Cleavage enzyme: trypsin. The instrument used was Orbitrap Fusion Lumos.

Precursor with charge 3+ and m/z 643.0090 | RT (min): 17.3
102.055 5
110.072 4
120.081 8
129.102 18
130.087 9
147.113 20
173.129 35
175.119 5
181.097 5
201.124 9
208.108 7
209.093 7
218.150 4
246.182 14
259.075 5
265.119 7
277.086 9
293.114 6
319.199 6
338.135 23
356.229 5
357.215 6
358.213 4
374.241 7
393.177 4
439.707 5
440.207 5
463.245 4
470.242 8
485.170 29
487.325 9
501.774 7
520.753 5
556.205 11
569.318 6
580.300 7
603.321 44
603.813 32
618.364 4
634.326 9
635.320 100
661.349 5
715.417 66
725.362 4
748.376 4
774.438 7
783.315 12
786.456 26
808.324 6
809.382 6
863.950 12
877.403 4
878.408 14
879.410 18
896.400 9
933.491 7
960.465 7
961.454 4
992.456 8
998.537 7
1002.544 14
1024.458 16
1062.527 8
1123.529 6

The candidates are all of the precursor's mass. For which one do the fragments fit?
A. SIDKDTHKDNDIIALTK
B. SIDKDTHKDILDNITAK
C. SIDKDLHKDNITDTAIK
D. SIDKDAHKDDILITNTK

SIDKDTHKDILDNITAK, option B. b and y ions with a match: 8 for A, 12 for B, 4 for C and 4 for D.

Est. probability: 0.99
Fragment annotation: 147.113 -> y1 | 218.150 -> y2 | 319.199 -> y3 | 661.349 -> y6 | 774.438 -> y7 | 1002.544 -> y9 | 501.774 -> y9++ | 863.950 -> y15++ | 201.124 -> b2 | 463.245 -> b8++ | 520.753 -> b9++ | 748.376 -> b13++ | 129.102 -> y1-H2O | 130.087 -> y1-NH3 | 173.129 -> a2 | 110.072 -> H immonium